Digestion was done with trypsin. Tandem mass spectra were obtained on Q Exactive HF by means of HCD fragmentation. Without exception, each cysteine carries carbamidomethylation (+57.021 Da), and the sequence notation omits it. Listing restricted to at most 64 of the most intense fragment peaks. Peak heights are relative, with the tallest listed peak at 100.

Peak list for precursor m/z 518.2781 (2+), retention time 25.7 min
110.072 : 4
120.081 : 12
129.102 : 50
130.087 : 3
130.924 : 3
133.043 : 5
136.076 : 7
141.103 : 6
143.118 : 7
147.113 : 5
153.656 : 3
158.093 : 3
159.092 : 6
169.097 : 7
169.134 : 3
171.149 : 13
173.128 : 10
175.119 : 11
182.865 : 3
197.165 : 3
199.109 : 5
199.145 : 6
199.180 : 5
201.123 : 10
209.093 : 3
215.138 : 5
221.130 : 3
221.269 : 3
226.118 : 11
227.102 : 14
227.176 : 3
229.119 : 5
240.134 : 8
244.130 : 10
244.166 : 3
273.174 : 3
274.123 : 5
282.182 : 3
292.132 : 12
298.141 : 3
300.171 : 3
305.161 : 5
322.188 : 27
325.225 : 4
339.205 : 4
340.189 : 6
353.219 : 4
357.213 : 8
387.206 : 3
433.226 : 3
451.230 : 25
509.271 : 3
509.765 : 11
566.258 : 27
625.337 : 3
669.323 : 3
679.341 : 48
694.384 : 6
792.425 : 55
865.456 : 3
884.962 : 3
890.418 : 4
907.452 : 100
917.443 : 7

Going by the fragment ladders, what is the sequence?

For the precursor at m/z 518.2781 in charge state 2+, the neutral mass is 1034.542 Da.

Reading from the C-terminal end, the y series starts at water plus a proton (19.018):
y1 175.119: +156.101 = R
y2 322.188: +147.069 = F
y3 451.230: +129.042 = E
y4 566.258: +115.028 = D
y5 679.341: +113.083 = L/I
y6 792.425: +113.084 = L/I
y7 907.452: +115.027 = D
Going from the last y ion to the whole peptide (MH+): 128.10 = K

b ladder, read from the N-terminal end, beginning with a proton (1.007):
b2 244.130: +243.123 = maybe D + K, or R + S; order not shown
b3 357.213: +113.083 = L/I

Match: KDILDEFR, calculated mass 1034.540 Da. Caveat: nothing in these steps tells L from I.

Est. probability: 99%
Marked peaks: F immonium = 120.081, y1-NH3 = 158.093, y1 = 175.119, internal-IL-CO = 199.180, internal-DI-CO = 201.123, b2-H2O = 226.118, b2-NH3 = 227.102, internal-IL = 227.176, internal-DI = 229.119, b2 = 244.130, y2-NH3 = 305.161, y2 = 322.188, b3-H2O = 339.205, b3-NH3 = 340.189, b3 = 357.213, y3 = 451.230, parent-H2O 2+ = 509.271, parent-NH3 2+ = 509.765, y4 = 566.258, y5 = 679.341, y6 = 792.425, y7-NH3 = 890.418, y7 = 907.452